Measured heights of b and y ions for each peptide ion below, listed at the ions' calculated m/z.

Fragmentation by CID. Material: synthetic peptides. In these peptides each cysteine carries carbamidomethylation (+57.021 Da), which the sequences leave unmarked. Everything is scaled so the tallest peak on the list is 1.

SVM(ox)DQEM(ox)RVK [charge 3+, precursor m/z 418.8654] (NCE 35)
    (534.744, 1.000) y8^2+
    (461.227, 0.065) y7^2+
    (187.108, 0.061) b2
    (403.713, 0.034) y6^2+
    (584.278, 0.019) y9^2+
    (275.163, 0.011) y4^2+
    (449.170, 0.007) b4
    (334.143, 0.003) b3
    (339.684, 0.003) y5^2+
    (549.318, 0.002) y4
    (554.742, 0.002) b9^2+
    (505.208, 0.002) b8^2+
    (147.113, 0.002) y1
    (402.282, 0.001) y3
    (706.271, 0.001) b6
    (678.360, 0.001) y5
    (806.419, 0.001) y6
    (577.229, 0.001) b5
    (246.181, 0.001) y2
    (1009.408, 0.001) b8
    (853.307, 0.001) b7

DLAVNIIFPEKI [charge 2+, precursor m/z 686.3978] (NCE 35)
    (486.292, 1.000) y4
    (633.361, 0.896) y5
    (886.503, 0.770) b8
    (739.435, 0.532) b7
    (973.572, 0.398) y8
    (746.445, 0.271) y6
    (626.351, 0.245) b6
    (487.289, 0.207) y8^2+
    (300.155, 0.142) b3
    (1112.599, 0.131) b10
    (1072.640, 0.118) y9
    (399.224, 0.112) b4
    (1143.677, 0.104) y10
    (859.529, 0.085) y7
    (260.197, 0.071) y2
    (572.342, 0.067) y10^2+
    (229.118, 0.066) b2
    (1240.694, 0.046) b11
    (513.267, 0.036) b5
    (983.556, 0.015) b9
    (389.239, 0.014) y3
    (536.824, 0.014) y9^2+
    (628.884, 0.012) y11^2+
    (1256.761, 0.001) y11

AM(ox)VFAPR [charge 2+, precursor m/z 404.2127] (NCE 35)
    (589.346, 1.000) y5
    (490.277, 0.610) y4
    (219.080, 0.375) b2
    (318.148, 0.369) b3
    (343.209, 0.153) y3
    (272.172, 0.103) y2
    (368.694, 0.082) y6^2+
    (465.217, 0.081) b4
    (536.254, 0.051) b5
    (633.307, 0.008) b6
    (175.119, 0.007) y1
    (295.176, 0.007) y5^2+
    (736.381, 0.002) y6

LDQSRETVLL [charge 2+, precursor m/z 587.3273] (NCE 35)
    (521.780, 1.000) b9^2+
    (465.238, 0.537) b8^2+
    (929.469, 0.531) b8
    (245.186, 0.210) y2
    (830.400, 0.070) b7
    (1042.553, 0.056) b9
    (817.478, 0.048) y7
    (473.272, 0.041) y8^2+
    (409.243, 0.037) y7^2+
    (729.353, 0.022) b6
    (600.310, 0.022) b5
    (530.785, 0.022) y9^2+
    (730.446, 0.016) y6
    (344.254, 0.015) y3
    (229.118, 0.011) b2
    (357.177, 0.011) b3
    (574.345, 0.010) y5
    (945.536, 0.009) y8
    (445.302, 0.009) y4
    (444.209, 0.006) b4
    (1060.563, 0.004) y9

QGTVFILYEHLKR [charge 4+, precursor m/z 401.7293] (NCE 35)
    (479.777, 1.000) y7^2+
    (423.235, 0.463) y6^2+
    (536.319, 0.390) y8^2+
    (320.187, 0.318) y7^3+
    (533.272, 0.314) b5
    (357.882, 0.232) y8^3+
    (646.356, 0.120) b6
    (386.203, 0.098) b4
    (341.703, 0.036) y5^2+
    (609.853, 0.027) y9^2+
    (175.119, 0.020) y1
    (282.492, 0.017) y6^3+
    (492.617, 0.011) y12^3+
    (287.135, 0.010) b3
    (277.182, 0.010) y4^2+
    (473.610, 0.008) y11^3+
    (553.357, 0.006) y4
    (228.138, 0.006) y5^3+
    (759.440, 0.005) b7
    (185.124, 0.004) y4^3+
    (152.111, 0.003) y2^2+
    (659.388, 0.003) y10^2+
    (186.087, 0.002) b2
    (303.214, 0.002) y2
    (208.653, 0.002) y3^2+
    (594.806, 0.002) b10^2+
    (416.298, 0.002) y3
    (477.266, 0.002) b12^3+
    (682.399, 0.002) y5
    (845.463, 0.001) y6
    (715.396, 0.001) b12^2+
    (139.438, 0.001) y3^3+
    (922.503, 0.001) b8
    (651.348, 0.001) b11^2+
    (958.547, 0.001) y7

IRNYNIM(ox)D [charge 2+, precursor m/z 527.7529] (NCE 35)
    (461.234, 1.000) b7^2+
    (774.426, 0.561) b6
    (281.080, 0.294) y2
    (661.342, 0.189) b5
    (394.164, 0.116) y3
    (387.716, 0.074) b6^2+
    (547.299, 0.066) b4
    (785.313, 0.061) y6
    (508.207, 0.047) y4
    (270.192, 0.045) b2
    (921.461, 0.027) b7
    (471.211, 0.015) y7^2+
    (671.271, 0.013) y5
    (384.235, 0.011) b3
    (941.415, 0.007) y7
    (331.174, 0.006) b5^2+
    (274.153, 0.001) b4^2+

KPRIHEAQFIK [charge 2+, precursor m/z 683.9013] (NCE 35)
    (554.307, 1.000) b9^2+
    (610.849, 0.858) b10^2+
    (619.854, 0.476) y10^2+
    (480.772, 0.252) b8^2+
    (761.442, 0.233) b6
    (606.361, 0.210) y5
    (960.537, 0.191) b8
    (1107.606, 0.155) b9
    (571.327, 0.126) y9^2+
    (632.399, 0.125) b5
    (832.479, 0.115) b7
    (1220.690, 0.108) b10
    (407.265, 0.084) y3
    (985.547, 0.075) y8
    (416.743, 0.063) b7^2+
    (735.404, 0.062) y6
    (260.197, 0.045) y2
    (872.462, 0.043) y7
    (495.340, 0.037) b4
    (1238.700, 0.037) y10
    (535.324, 0.035) y4
    (382.256, 0.032) b3
    (1141.648, 0.021) y9
    (381.224, 0.014) b6^2+
    (368.205, 0.013) y6^2+
    (493.277, 0.012) y8^2+
    (226.155, 0.010) b2
    (316.703, 0.002) b5^2+

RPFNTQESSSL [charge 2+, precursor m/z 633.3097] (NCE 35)
    (567.762, 1.000) b10^2+
    (616.320, 0.408) b5
    (873.421, 0.268) b7
    (515.273, 0.258) b4
    (1047.485, 0.254) b9
    (524.246, 0.186) b9^2+
    (960.453, 0.173) b8
    (744.379, 0.148) b6
    (254.161, 0.111) b2
    (480.730, 0.107) b8^2+
    (1012.458, 0.107) y9
    (219.134, 0.104) y2
    (522.241, 0.083) y5
    (1134.517, 0.042) b10
    (401.230, 0.038) b3
    (306.166, 0.032) y3
    (650.299, 0.032) y6
    (437.214, 0.031) b7^2+
    (393.198, 0.030) y4
    (751.347, 0.029) y7
    (865.390, 0.021) y8
    (1109.511, 0.001) y10

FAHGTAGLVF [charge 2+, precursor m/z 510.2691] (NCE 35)
    (427.730, 1.000) b9^2+
    (854.452, 0.551) b9
    (755.383, 0.478) b8
    (166.086, 0.191) y1
    (265.155, 0.143) y2
    (378.195, 0.096) b8^2+
    (378.239, 0.096) y3
    (585.278, 0.019) b6
    (436.735, 0.011) y9^2+
    (642.299, 0.010) b7
    (356.172, 0.009) b3
    (435.260, 0.009) y4
    (664.366, 0.005) y7
    (219.113, 0.003) b2
    (801.425, 0.002) y8
    (514.241, 0.002) b5
    (401.216, 0.002) y8^2+
    (872.462, 0.001) y9
    (607.345, 0.001) y6

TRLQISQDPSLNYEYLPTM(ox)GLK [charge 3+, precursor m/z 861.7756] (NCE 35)
    (662.354, 1.000) y6
    (961.486, 0.930) b16^2+
    (938.502, 0.488) y8
    (823.413, 0.468) b14^2+
    (775.438, 0.395) y7
    (758.891, 0.387) b13^2+
    (904.944, 0.341) b15^2+
    (1067.544, 0.333) y9
    (821.413, 0.302) y14^2+
    (942.500, 0.271) b8
    (677.360, 0.164) b12^2+
    (612.383, 0.162) b5
    (827.473, 0.137) b7
    (1230.608, 0.136) y10
    (986.472, 0.126) y17^2+
    (1219.107, 0.119) b21^2+
    (1344.650, 0.101) y11
    (1239.669, 0.100) b11
    (1126.585, 0.071) b10
    (620.338, 0.070) b11^2+
    (672.829, 0.063) y11^2+
    (1134.054, 0.055) b19^2+
    (878.927, 0.050) y15^2+
    (1162.565, 0.040) b20^2+
    (729.371, 0.039) y12^2+
    (1353.712, 0.039) b12
    (699.415, 0.037) b6
    (520.280, 0.028) b9^2+
    (1043.014, 0.027) y18^2+
    (499.299, 0.025) b4
    (615.807, 0.023) y10^2+
    (317.218, 0.021) y3
    (563.796, 0.020) b10^2+
    (1010.013, 0.020) b17^2+
    (1039.553, 0.018) b9
    (1163.585, 0.016) y20^2+
    (464.254, 0.014) y4
    (1241.636, 0.013) y21^2+
    (1060.537, 0.012) b18^2+
    (1516.775, 0.012) b13
    (350.211, 0.011) b6^2+
    (565.301, 0.011) y5
    (469.754, 0.009) y8^2+
    (260.197, 0.009) y2
    (534.276, 0.009) y9^2+
    (388.223, 0.008) y7^2+
    (1107.043, 0.006) y19^2+
    (258.156, 0.006) b2
    (1544.766, 0.004) y13
    (1756.846, 0.004) y15
    (1457.734, 0.003) y12
    (1641.819, 0.002) y14

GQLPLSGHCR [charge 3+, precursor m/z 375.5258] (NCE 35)
    (470.245, 1.000) y8^2+
    (413.703, 0.507) y7^2+
    (186.087, 0.185) b2
    (299.171, 0.116) b3
    (365.177, 0.013) y6^2+
    (308.635, 0.010) y5^2+
    (175.119, 0.008) y1
    (616.262, 0.006) y5
    (236.608, 0.003) y3^2+
    (472.209, 0.003) y3
    (265.119, 0.003) y4^2+
    (335.150, 0.003) y2
    (529.230, 0.003) y4
    (509.308, 0.002) b5
    (475.729, 0.001) b9^2+
    (168.078, 0.001) y2^2+
    (729.346, 0.001) y6
    (534.274, 0.001) y9^2+
    (395.714, 0.001) b8^2+
    (653.362, 0.001) b7
    (596.340, 0.001) b6

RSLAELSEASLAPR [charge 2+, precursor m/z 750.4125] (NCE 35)
    (614.362, 1.000) y6
    (943.521, 0.765) y9
    (1228.653, 0.734) b12
    (886.463, 0.597) b8
    (1343.717, 0.538) y13
    (557.304, 0.494) b5
    (830.437, 0.335) y8
    (1157.616, 0.234) b11
    (1256.684, 0.229) y12
    (1044.532, 0.227) b10
    (1143.600, 0.182) y11
    (743.405, 0.173) y7
    (1072.563, 0.169) y10
    (1325.706, 0.164) b13
    (670.388, 0.154) b6
    (957.500, 0.139) b9
    (543.325, 0.123) y5
    (272.172, 0.115) y2
    (343.209, 0.086) y3
    (757.420, 0.083) b7
    (456.293, 0.081) y4
    (428.262, 0.063) b4
    (572.304, 0.048) y11^2+
    (357.224, 0.043) b3
    (672.362, 0.043) y13^2+
    (663.357, 0.040) b13^2+
    (628.846, 0.034) y12^2+
    (479.254, 0.033) b9^2+
    (244.140, 0.029) b2
    (472.264, 0.028) y9^2+
    (379.214, 0.017) b7^2+
    (579.312, 0.016) b11^2+
    (372.206, 0.014) y7^2+

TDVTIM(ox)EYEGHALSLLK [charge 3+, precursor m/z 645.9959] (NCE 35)
    (810.919, 1.000) y14^2+
    (860.453, 0.856) y15^2+
    (760.395, 0.416) y13^2+
    (703.853, 0.384) y12^2+
    (630.335, 0.065) y11^2+
    (217.082, 0.065) b2
    (917.966, 0.060) y16^2+
    (316.150, 0.055) b3
    (417.198, 0.039) b4
    (565.814, 0.036) y10^2+
    (419.761, 0.032) y8^2+
    (484.282, 0.029) y9^2+
    (530.282, 0.021) b5
    (838.515, 0.014) y8
    (838.895, 0.014) b15^2+
    (460.313, 0.012) y4
    (573.397, 0.011) y5
    (781.493, 0.007) y7
    (738.837, 0.007) b13^2+
    (967.557, 0.007) y9
    (677.317, 0.007) b6
    (391.250, 0.006) y7^2+
    (806.360, 0.006) b7
    (969.423, 0.005) b8
    (373.281, 0.004) y3
    (682.295, 0.004) b12^2+
    (782.353, 0.004) b14^2+
    (1130.620, 0.004) y10
    (895.438, 0.003) b16^2+
    (260.197, 0.003) y2
    (1259.663, 0.003) y11
    (1098.466, 0.003) b9
    (187.144, 0.001) y3^2+
    (1406.698, 0.001) y12
    (287.202, 0.001) y5^2+
    (1476.667, 0.001) b13
    (1155.487, 0.001) b10
    (644.434, 0.001) y6